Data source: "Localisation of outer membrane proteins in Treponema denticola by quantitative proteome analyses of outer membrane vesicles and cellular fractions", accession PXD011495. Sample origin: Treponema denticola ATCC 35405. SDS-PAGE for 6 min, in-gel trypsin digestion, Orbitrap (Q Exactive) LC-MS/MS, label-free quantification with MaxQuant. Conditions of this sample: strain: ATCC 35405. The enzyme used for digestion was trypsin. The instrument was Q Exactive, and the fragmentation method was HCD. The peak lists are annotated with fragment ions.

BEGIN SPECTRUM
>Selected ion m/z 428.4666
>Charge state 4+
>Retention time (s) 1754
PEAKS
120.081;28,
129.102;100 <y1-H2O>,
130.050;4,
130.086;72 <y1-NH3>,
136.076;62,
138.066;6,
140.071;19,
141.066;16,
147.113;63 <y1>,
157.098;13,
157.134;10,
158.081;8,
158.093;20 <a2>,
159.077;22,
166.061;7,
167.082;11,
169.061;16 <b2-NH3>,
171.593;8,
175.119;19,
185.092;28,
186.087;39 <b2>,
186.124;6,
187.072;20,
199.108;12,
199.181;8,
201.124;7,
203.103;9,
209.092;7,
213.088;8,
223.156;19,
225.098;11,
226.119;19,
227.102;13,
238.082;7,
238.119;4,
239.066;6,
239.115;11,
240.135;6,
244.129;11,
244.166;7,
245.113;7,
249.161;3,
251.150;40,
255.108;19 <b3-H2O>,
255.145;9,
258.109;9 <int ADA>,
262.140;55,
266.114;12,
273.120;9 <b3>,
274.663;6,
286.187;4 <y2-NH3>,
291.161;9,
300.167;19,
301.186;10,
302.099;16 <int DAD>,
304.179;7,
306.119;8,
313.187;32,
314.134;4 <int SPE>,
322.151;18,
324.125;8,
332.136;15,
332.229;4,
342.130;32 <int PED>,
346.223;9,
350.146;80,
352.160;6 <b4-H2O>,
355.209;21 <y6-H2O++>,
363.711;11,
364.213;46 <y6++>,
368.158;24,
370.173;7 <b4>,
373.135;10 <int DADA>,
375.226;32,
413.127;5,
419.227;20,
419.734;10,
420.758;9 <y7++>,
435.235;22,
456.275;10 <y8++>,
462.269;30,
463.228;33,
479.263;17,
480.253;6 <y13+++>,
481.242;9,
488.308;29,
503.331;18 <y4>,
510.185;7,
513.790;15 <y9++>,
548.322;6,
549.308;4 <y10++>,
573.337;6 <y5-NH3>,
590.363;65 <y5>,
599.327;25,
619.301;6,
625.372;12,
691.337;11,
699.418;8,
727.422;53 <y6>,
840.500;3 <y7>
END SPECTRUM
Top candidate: NASPEDADAIHSSIRK
Match confidence: 99%
Other candidates: none in contention
PTMs: none; Theoretical neutral mass: 1709.8333 Da; Share of listed intensity explained: 38%; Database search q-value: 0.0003; Protein's organism: Treponema denticola; Measured neutral mass: 1709.837 Da; Order not shown by the fragments: N1-A2, E5-D6, S13-R15